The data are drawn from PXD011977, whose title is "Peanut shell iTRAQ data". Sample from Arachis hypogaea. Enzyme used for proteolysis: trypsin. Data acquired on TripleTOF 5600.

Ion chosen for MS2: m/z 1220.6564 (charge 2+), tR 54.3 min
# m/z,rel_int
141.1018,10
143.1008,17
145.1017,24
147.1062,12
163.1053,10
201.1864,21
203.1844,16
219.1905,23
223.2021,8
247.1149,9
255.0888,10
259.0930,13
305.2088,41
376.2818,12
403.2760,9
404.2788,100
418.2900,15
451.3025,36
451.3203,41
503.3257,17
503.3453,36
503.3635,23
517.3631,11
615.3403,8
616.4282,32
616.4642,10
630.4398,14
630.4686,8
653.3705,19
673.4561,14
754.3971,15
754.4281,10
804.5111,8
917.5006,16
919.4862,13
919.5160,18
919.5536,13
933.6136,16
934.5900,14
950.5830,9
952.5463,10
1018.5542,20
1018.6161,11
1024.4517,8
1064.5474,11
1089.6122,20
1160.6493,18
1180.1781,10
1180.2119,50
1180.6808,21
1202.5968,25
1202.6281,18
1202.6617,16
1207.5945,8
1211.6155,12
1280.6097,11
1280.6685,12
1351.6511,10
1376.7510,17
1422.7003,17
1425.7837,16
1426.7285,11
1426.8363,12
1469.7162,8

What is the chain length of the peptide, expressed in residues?
Number of residues: 17.

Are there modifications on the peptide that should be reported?
Yes; an iTRAQ 8-plex tag on the N-terminus and an iTRAQ 8-plex tag on K17.

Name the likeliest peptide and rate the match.
(itraq8)-VVIGMDVAASEFYTSDK(itraq8) 99%

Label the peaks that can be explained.
451.3203 [y(1)] | 653.3705 [y(3)] | 754.4281 [y(4)] | 917.5006 [y(5)] | 1064.5474 [y(6)] | 1280.6097 [y(8)] | 1351.6511 [y(9)] | 1422.7003 [y(10)] | 404.2788 [b(1)] | 503.3453 [b(2)] | 616.4282 [b(3)] | 673.4561 [b(4)] | 804.5111 [b(5)] | 919.5160 [b(6)] | 1089.6122 [b(8)] | 1160.6493 [b(9)] | 1376.7510 [b(11)] | 376.2818 [a(1)] | 1211.6155 [p-H2O++] | 305.2088 [cleaved tag]